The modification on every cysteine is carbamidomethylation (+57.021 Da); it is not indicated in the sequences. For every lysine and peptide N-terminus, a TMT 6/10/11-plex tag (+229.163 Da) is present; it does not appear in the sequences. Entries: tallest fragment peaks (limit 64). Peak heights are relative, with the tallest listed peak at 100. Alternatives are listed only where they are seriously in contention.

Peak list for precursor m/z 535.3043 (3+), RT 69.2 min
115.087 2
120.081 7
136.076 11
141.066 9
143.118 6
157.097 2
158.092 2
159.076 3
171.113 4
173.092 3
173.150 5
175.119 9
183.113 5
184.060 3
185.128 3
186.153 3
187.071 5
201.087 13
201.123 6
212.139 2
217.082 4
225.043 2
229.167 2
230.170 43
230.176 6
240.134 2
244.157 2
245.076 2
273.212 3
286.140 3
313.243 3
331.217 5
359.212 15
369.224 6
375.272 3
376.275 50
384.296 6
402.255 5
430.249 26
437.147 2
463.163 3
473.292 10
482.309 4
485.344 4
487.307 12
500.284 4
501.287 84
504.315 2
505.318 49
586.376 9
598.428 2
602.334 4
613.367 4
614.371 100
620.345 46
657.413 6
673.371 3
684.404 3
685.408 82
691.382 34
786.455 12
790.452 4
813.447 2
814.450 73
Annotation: y1 +K = 376.275, y2 +E = 505.318, y3 +D = 620.345, y4 +A = 691.382, y5 +V = 790.452, b1 +E = 359.212, b2 +A = 430.249, b3 +A = 501.287, b4 +L = 614.371, b5 +A = 685.408, b6 +E = 814.450, y2-18 = 487.307, y2-18^2 = 244.157, y3-18 = 602.334, y4-18 = 673.371, a1 = 331.217, a2 = 402.255, a3 = 473.292, a4 = 586.376, a5 = 657.413, a6 = 786.455, int. VA-28 = 143.118, int. AD-28 = 159.076, int. VA = 171.113, int. AE-28 = 173.092, int. AL = 185.128, int. AD = 187.071, int. AE = 201.087, int. DE-28 = 217.082, int. DE = 245.076, int. VAD = 286.140, tag ion = 230.170
Best hit: EAALAEVADEK
Estimated confidence: 0.99
Modifications: only the fixed ones
Elemental formula: C64[13C]8H120N14[15N]2O24
Share of listed intensity explained: 85%
Protein: Condensin complex subunit 2 (NCAPH, Q15003)
Observed mass: 1602.891 Da

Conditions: The sample derives from Homo sapiens. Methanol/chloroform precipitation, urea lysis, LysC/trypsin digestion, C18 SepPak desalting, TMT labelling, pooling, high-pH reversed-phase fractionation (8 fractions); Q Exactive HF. Recorded for this sample: run type: fraction series; material: cells; fraction: 1. The protein sample was treated with trypsin for digestion. The peptide ions were fragmented by HCD; the mass spectrometer was Q Exactive HF.